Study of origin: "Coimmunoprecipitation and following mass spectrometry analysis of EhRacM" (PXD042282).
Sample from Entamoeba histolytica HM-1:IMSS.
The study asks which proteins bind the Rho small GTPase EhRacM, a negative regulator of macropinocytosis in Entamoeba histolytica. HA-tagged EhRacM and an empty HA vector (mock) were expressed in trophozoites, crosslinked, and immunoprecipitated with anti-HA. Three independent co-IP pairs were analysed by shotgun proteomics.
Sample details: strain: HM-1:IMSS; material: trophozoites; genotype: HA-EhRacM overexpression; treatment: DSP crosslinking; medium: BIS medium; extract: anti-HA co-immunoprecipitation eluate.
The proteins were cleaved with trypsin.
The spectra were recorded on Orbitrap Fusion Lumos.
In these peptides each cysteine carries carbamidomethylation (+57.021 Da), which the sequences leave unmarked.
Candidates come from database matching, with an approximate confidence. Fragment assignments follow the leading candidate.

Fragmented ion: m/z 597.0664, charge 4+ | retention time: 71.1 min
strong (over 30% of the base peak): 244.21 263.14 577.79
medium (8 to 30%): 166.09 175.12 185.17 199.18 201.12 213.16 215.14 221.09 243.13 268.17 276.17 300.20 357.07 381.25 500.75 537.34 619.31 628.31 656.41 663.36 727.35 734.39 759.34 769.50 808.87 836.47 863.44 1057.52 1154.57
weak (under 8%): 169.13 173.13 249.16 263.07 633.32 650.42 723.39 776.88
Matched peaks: y1 = 175.12 | y5 = 663.36 | y6 = 734.39 | y7 = 863.44 | y8^2+ = 500.75 | y9 = 1057.52 | y10 = 1154.57 | y10^2+ = 577.79 | y11^2+ = 628.31 | y13^2+ = 759.34 | y14^2+ = 808.87 | b2 = 276.17 | b6 = 656.41 | b7 = 769.50 | y11-18^2+ = 619.31 | y13-64^2+ = 727.35 | y14-64^2+ = 776.88 | int(IPG) = 268.17 | int(IPGL) = 381.25
First choice: FKIPGLLVM(+15.99)DTPGHEAFNNLR
Certainty: near certain, 99%
Also possible: none close
Formula: C108H169N29O30S; Monoisotopic mass: 2384.2311 Da; Precursor mass error: +2.3 ppm; Backbone bonds with an ion: 12 of 20; Source protein: Eukaryotic translation initiation factor 5B (EHI_127340, C4LX06); Protein positions: 362-382; Protein's organism: Entamoeba histolytica; Observed mass: 2384.236 Da; Order not fixed by the main ion series: F1-K2, I3-L6, M9-D10, F17-L20